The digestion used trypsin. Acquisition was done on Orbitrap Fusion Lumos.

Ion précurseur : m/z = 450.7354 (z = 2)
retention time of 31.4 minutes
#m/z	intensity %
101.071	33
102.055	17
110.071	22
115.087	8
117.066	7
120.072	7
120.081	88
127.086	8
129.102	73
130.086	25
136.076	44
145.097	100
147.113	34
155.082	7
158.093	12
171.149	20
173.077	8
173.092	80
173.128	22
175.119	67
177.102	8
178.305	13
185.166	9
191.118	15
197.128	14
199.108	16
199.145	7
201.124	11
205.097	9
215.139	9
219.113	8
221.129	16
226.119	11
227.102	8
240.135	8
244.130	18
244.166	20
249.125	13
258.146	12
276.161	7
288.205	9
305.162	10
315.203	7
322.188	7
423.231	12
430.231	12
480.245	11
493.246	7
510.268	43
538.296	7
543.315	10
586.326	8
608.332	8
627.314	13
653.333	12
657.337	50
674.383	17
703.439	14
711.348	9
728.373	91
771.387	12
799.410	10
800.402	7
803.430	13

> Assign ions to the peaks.
120.08  immonium F
145.10  a2
155.08  b2-H2O
158.09  y1-NH3
173.09  b2
175.12  y1
191.12  internal AF-CO
219.11  internal AF
221.13  internal TF-CO
226.12  b3-H2O
244.13  b3
249.13  internal TF
305.16  y2-NH3
322.19  y2
493.25  y4-NH3
510.27  y4
657.34  y5
711.35  y6-NH3
728.37  y6
799.41  y7

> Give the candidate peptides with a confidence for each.
TAAFSTFR
Probability correct: 99%

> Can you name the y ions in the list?
y1, y2, y4, y5, y6 and y7.